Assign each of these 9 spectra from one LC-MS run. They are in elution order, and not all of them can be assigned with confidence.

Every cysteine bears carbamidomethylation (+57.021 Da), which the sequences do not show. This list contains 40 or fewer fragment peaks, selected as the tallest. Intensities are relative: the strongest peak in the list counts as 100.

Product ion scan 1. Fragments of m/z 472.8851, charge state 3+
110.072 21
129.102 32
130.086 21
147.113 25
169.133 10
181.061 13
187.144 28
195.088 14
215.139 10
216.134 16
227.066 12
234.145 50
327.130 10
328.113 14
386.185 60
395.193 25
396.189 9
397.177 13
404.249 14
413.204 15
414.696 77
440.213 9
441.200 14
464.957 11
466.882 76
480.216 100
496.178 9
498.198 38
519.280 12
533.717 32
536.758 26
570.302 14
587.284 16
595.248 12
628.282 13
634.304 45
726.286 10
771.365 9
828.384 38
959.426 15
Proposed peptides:
  QDTLMGHDDAVSK (confident)
Matched peaks: 147.113 [y1], 234.145 [y2], 404.249 [y4], 519.280 [y5], 634.304 [y6], 771.365 [y7], 386.185 [y7^2], 828.384 [y8], 414.696 [y8^2], 959.426 [y9], 480.216 [y9^2], 536.758 [y10^2], 587.284 [y11^2], 129.102 [y1-H2O], 130.086 [y1-NH3], 216.134 [y2-H2O], 227.066 [b2-NH3], 327.130 [b3-H2O], 328.113 [b3-NH3], 440.213 [b4-H2O], 441.200 [b4-NH3], 628.282 [b6-H2O], 498.198 [b9-H2O^2], 533.717 [b10-H2O^2], 466.882 [p-H2O^3], 187.144 [internal TL-CO], 195.088 [internal GH], 215.139 [internal TL], 110.072 [immonium H]

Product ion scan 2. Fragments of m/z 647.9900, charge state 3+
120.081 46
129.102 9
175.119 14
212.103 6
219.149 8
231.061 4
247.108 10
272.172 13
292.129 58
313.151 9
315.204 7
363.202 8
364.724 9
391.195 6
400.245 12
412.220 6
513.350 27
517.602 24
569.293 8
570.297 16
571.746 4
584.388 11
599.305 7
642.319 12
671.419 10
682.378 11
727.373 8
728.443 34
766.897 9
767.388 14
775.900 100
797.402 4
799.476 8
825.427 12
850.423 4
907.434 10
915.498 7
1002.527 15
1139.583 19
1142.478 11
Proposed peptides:
  SGFVPNTVHSSEEAVKPR as its M+1 isotope (fairly confident)
Matched peaks: 175.119 [y1], 272.172 [y2], 915.498 [y8], 1002.527 [y9], 1139.583 [y10], 570.297 [y10^2], 727.373 [y13^2], 775.900 [y14^2], 825.427 [y15^2], 292.129 [b3], 391.195 [b4], 766.897 [y14-H2O^2], 767.388 [y14-NH3^2], 363.202 [a4], 212.103 [internal PN], 313.151 [internal PNT], 412.220 [internal VPNT], 120.081 [immonium F]

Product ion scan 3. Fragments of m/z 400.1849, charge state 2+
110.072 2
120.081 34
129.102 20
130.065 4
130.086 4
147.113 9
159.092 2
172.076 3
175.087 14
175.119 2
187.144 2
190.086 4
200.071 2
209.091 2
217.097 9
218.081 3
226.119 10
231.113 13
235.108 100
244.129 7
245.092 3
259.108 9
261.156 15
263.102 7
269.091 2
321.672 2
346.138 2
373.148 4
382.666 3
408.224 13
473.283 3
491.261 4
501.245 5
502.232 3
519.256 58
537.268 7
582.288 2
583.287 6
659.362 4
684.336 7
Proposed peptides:
  N(deam)FEFNK (confident)
Matched peaks: 147.113 [y1], 261.156 [y2], 408.224 [y3], 537.268 [y4], 684.336 [y5], 263.102 [b2], 129.102 [y1-H2O], 130.086 [y1-NH3], 244.129 [y2-NH3], 519.256 [y4-H2O], 245.092 [b2-H2O], 235.108 [a2], 120.081 [immonium F]

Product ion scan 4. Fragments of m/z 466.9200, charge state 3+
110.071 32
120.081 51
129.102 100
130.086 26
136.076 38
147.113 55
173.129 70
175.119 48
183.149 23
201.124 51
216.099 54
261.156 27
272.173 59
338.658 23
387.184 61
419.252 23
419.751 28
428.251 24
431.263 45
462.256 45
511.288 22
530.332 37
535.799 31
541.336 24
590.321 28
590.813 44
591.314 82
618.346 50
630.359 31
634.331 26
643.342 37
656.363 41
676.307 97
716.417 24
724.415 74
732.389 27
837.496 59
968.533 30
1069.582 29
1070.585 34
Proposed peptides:
  LSQ(deam)TMLGHVGLNK (fairly confident)
  LSQTMLGHVGLNK as its M+1 isotope (doubtful)
Matched peaks, taking the likeliest candidate: 147.113 [y1], 261.156 [y2], 431.263 [y4], 530.332 [y5], 724.415 [y7], 837.496 [y8], 419.252 [y8^2], 968.533 [y9], 1069.582 [y10], 201.124 [b2], 129.102 [y1-H2O], 130.086 [y1-NH3], 590.813 [y11-H2O^2], 634.331 [y12-H2O^2], 173.129 [a2], 110.071 [immonium H], 1070.585 [y10 iso1]

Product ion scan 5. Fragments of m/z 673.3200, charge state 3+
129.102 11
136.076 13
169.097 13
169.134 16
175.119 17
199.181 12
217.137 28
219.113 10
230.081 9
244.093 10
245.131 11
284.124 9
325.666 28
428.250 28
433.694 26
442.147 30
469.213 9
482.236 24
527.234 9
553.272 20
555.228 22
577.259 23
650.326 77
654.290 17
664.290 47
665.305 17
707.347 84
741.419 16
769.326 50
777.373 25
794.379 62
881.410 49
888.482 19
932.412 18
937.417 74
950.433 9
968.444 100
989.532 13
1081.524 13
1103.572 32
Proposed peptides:
  YMM(ox)IVDPAISSSGPAGSYR (tentative)
  YM(ox)MIVDPAISSSGPAGSYR (tentative)
Matched peaks, taking the likeliest candidate: 175.119 [y1], 482.236 [y4], 553.272 [y5], 650.326 [y6], 325.666 [y6^2], 707.347 [y7], 794.379 [y8], 881.410 [y9], 968.444 [y10], 1081.524 [y11], 442.147 [b3], 555.228 [b4], 769.326 [b6], 937.417 [b8], 950.433 [y10-H2O], 527.234 [a4], 169.097 [internal PA], 284.124 [internal DPA], 136.076 [immonium Y]

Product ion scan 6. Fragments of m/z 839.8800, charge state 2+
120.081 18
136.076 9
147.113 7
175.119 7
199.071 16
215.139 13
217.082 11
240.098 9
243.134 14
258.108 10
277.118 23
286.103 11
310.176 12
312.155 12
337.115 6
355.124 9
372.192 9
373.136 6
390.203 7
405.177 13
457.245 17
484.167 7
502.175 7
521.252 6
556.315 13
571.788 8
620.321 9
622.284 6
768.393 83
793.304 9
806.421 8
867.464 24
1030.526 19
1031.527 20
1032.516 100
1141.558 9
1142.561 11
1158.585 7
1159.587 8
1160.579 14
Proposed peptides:
  ESSSEQYVPDVFYK as its M+1 isotope (fairly confident)
Matched peaks: 147.113 [y1], 310.176 [y2], 457.245 [y3], 556.315 [y4], 768.393 [y6], 867.464 [y7], 1030.526 [y8], 1158.585 [y9], 217.082 [b2], 1141.558 [y9-NH3], 199.071 [b2-H2O], 286.103 [b3-H2O], 373.136 [b4-H2O], 502.175 [b5-H2O], 793.304 [b7-H2O], 240.098 [internal EQ-H2O], 258.108 [internal EQ], 312.155 [internal VPD], 622.284 [internal PDVFY], 120.081 [immonium F], 136.076 [immonium Y], 1031.527 [y8 iso1], 1142.561 [y9-NH3 iso1], 1159.587 [y9 iso1]

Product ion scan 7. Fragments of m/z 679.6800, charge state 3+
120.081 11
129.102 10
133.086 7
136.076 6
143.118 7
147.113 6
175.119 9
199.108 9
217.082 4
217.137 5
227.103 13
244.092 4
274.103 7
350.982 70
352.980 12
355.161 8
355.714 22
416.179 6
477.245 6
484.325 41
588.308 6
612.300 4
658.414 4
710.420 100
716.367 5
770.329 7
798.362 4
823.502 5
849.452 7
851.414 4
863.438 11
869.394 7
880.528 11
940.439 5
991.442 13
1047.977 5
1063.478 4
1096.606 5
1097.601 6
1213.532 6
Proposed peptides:
  ATENPEQVASEGLPEPVLR as its M+1 isotope (fairly confident)
Matched peaks: 175.119 [y1], 484.325 [y4], 710.420 [y6], 355.714 [y6^2], 823.502 [y7], 880.528 [y8], 1096.606 [y10], 416.179 [b4], 770.329 [b7], 869.394 [b8], 940.439 [b9], 1213.532 [b12], 199.108 [internal PE-CO], 217.082 [internal SE], 227.103 [internal PE], 244.092 [internal EN], 274.103 [internal SEG], 355.161 [internal PEQ], 612.300 [internal PEQVAS], 1097.601 [y10 iso1]

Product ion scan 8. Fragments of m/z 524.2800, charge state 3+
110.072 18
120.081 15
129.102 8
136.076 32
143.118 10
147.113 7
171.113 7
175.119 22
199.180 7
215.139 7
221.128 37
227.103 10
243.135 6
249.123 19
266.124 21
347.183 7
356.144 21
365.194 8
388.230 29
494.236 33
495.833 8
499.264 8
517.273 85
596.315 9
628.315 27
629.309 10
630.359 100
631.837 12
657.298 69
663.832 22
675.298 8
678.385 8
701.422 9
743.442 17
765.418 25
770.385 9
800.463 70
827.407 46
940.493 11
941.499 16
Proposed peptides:
  HQVEYLGLLENVR as its M+1 isotope (fairly confident)
Matched peaks: 175.119 [y1], 388.230 [y3], 517.273 [y4], 630.359 [y5], 743.442 [y6], 800.463 [y7], 266.124 [b2], 365.194 [b3], 494.236 [b4], 657.298 [b5], 770.385 [b6], 827.407 [b7], 940.493 [b8], 499.264 [y4-H2O], 347.183 [b3-H2O], 629.309 [a5], 143.118 [internal LG-CO], 171.113 [internal LG], 215.139 [internal LE-CO], 243.135 [internal LE], 110.072 [immonium H], 136.076 [immonium Y], 941.499 [b8 iso1]

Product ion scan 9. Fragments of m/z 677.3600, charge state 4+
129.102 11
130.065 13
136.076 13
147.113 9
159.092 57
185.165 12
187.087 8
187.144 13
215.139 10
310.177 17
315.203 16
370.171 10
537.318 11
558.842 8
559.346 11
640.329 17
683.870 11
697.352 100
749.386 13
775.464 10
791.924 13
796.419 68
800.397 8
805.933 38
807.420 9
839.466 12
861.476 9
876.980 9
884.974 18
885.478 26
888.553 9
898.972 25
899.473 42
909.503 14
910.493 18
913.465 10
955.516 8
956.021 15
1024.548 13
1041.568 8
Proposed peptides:
  LTERPELANKVDMIWIVGGSSVYK as its M+1 isotope (fairly confident)
Matched peaks: 147.113 [y1], 310.177 [y2], 640.329 [y6], 697.352 [y7], 796.419 [y8], 909.503 [y9], 215.139 [b2], 839.466 [b7], 910.493 [b8], 1024.548 [b9], 683.870 [b12^2], 749.386 [b13^2], 805.933 [b14^2], 898.972 [b15^2], 955.516 [b16^2], 129.102 [y1-H2O], 187.144 [a2], 136.076 [immonium Y], 159.092 [immonium W], 899.473 [b15^2 iso1], 956.021 [b16^2 iso1]

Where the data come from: The biological material was derived from Homo sapiens. The proteins had been digested by trypsin. Fragmentation type: HCD.